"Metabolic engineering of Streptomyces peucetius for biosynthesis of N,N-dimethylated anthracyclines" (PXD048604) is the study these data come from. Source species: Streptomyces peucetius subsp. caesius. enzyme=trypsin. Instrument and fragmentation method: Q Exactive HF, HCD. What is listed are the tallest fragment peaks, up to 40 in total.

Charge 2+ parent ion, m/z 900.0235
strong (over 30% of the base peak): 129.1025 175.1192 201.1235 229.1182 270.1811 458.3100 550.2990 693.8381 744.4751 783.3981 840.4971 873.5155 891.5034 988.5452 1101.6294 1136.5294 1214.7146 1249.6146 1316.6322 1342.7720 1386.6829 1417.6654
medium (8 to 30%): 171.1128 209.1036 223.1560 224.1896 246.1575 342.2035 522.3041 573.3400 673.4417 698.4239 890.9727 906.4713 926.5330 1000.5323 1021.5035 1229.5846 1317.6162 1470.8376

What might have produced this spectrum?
{"KTVQQILDEAGVTLKR": "high"}

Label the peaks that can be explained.
- y1, 175.1192
- y10, 1101.6294
- y8, 873.5155
- y11, 1214.7146
- y9, 988.5452
- y12, 1342.7720
- y7, 744.4751
- y13, 1470.8376
- y6, 673.4417
- b8, 926.5330
- int. ILD, 342.2035
- b6, 698.4239

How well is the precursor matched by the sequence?
The m/z calculates to 900.0229, so the error is +0.7 ppm.

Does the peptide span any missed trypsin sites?
2; cleavage was missed after K1 and K15.